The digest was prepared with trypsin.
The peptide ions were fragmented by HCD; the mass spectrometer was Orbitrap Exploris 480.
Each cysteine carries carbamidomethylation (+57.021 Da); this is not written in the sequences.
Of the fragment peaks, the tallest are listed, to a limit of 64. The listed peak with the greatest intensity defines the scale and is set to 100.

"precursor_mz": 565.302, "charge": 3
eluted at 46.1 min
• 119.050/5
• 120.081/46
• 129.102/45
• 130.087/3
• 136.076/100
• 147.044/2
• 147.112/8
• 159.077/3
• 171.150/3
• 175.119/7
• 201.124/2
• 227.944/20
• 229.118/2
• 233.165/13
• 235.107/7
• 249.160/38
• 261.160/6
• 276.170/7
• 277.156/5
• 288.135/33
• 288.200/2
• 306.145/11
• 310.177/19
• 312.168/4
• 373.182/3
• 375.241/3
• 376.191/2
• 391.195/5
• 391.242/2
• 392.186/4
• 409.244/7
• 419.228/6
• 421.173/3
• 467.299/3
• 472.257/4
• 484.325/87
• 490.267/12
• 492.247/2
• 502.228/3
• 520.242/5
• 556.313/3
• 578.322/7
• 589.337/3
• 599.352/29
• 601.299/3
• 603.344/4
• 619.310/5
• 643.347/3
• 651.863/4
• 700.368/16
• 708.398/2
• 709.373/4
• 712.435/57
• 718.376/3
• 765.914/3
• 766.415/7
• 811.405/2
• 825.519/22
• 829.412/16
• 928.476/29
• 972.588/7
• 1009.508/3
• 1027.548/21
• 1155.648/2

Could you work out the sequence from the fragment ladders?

Neutral precursor mass: 1692.884 Da, from m/z 565.302 at charge 3+.

y series, C-terminal end first, starting from the mass of water plus a proton (19.018):
y1 147.112: +128.094 = K
y2 310.177: +163.065 = Y
y3 409.244: +99.067 = V
y4 556.313: +147.069 = F
y5 643.347: +87.034 = S
y6 700.368: +57.021 = G
y7 829.412: +129.044 = E
y8 928.476: +99.064 = V
y9 1027.548: +99.072 = V
y10 1155.648: +128.100 = K
Mass difference, last y ion to MH+: 538.24 = a stretch of undetermined residues

With a proton (1.007) as the starting point, the b ladder from the N-terminus reads:
b2 277.156: +276.149 = a gap (could be L/I + Y, in either order)
b3 392.186: +115.030 = D
b(n) 766.415: +374.229 = a stretch of undetermined residues

b 392.186 plus y 1155.648 differs from the neutral mass plus two protons by 147.06 = F

Putting the steps together: (276.149 Da)DFKVVEGSFVYK. This is not a full sequence.

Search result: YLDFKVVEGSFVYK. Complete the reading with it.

YL weighs 276.147, for the gap of 276.149.
Total: 1692.876 Da calculated, 1692.884 Da from the precursor.

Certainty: near certain
Annotation: immonium F = 120.081 | y1-H2O = 129.102 | y1-NH3 = 130.087 | immonium Y = 136.076 | y1 = 147.112 | LD-CO internal = 201.124 | LD internal = 229.118 | SF internal = 235.107 | a2 = 249.160 | FK internal = 276.170 | b2 = 277.156 | y2 = 310.177 | FKV internal = 375.241 | LDF internal = 376.191 | DFK internal = 391.195 | b3 = 392.186 | y3 = 409.244 | EGSF internal = 421.173 | DFKV internal = 490.267 | y4 = 556.313 | y10^2+ = 578.322 | y5 = 643.347 | y11^2+ = 651.863 | y6 = 700.368 | y12^2+ = 709.373 | y13^2+ = 765.914 | b6 = 766.415 | y7-H2O = 811.405 | y7 = 829.412 | y8 = 928.476 | y9 = 1027.548 | y10 = 1155.648